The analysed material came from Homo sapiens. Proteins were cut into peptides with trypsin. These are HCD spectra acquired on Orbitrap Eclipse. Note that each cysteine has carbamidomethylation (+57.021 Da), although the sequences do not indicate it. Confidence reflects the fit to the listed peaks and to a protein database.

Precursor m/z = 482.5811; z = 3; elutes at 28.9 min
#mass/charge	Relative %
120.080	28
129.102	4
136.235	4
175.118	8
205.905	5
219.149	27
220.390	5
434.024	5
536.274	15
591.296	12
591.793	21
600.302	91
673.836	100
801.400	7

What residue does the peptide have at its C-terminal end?
R, that is, arginine.

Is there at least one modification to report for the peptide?
The answer is no.

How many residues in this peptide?
The peptide has 11 residues.

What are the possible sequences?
{"VFQNRFSTQYR": "99%"}

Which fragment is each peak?
imm F (120.080) | y(1) (175.118) | a(2) (219.149) | y(8)^2+ (536.274) | y(9)-18^2+ (591.296) | y(9)-17^2+ (591.793) | y(9)^2+ (600.302) | y(10)^2+ (673.836) | y(6) (801.400)

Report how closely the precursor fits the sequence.
A theoretical m/z of 482.5810 puts the error at +0.2 ppm.